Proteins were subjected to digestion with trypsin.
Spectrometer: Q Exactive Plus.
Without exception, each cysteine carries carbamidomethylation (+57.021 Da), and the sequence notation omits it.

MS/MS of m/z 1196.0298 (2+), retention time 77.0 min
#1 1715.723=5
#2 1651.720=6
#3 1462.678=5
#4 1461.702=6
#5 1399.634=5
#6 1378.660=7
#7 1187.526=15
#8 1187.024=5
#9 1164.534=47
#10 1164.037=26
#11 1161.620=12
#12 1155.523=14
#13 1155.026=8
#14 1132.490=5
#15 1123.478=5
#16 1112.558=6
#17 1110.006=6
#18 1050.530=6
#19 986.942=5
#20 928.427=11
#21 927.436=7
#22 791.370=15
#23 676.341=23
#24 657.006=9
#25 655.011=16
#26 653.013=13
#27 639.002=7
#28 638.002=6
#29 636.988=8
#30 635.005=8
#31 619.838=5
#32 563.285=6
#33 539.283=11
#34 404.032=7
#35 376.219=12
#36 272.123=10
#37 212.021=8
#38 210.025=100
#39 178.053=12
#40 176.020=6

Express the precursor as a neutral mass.
2390.045 Da [(m/z − 1.00728) × 2].

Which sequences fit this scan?
GDVFTCSVM(ox)HEALHN(deam)HYTQK
How sure: 99%

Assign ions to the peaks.
b(3)	272.123
y(3)	376.219
y(4)	539.283
y(5)	676.341
y(6)	791.370
y(7)	928.427
y(16)²⁺	986.942
y(18)²⁺	1110.006
y(9)	1112.558
precursor-CH4SO²⁺	1164.037
precursor-CH4SO²⁺+i	1164.534
precursor-H2O²⁺	1187.024
precursor-NH3²⁺	1187.526
y(11)	1378.660
b(13)-CH4SO	1399.634
b(15)-CH4SO	1651.720
b(15)	1715.723

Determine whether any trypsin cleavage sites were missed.
No, none.

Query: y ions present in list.
y3, y4, y5, y6, y7, y9, y11, y16 and y18.